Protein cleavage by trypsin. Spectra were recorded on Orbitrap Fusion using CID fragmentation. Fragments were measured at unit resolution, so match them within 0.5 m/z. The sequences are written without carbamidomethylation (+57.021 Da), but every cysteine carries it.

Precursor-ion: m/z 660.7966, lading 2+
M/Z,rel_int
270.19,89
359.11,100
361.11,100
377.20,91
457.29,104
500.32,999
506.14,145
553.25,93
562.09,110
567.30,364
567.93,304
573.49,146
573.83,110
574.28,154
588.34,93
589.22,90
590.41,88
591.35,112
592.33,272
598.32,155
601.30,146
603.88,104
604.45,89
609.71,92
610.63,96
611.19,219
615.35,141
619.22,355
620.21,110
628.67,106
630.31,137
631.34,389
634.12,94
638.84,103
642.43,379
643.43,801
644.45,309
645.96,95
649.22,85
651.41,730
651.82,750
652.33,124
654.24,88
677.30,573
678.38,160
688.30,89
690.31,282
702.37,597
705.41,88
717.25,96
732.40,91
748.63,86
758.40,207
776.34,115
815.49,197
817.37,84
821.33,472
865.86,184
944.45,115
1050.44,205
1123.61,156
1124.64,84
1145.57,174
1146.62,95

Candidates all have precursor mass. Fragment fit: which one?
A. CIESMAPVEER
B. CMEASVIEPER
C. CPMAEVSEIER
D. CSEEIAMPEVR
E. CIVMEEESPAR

D = CSEEIAMPEVR.

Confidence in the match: 0.99
Annotated peaks: 359.11 = b3-18; 377.20 = b3; 500.32 = y4; 506.14 = b4; 601.30 = b5-18; 619.22 = b5; 620.21 = b5 13C; 631.34 = y5; 651.82 = precursor-18^2; 690.31 = b6; 702.37 = y6; 815.49 = y7; 821.33 = b7; 944.45 = y8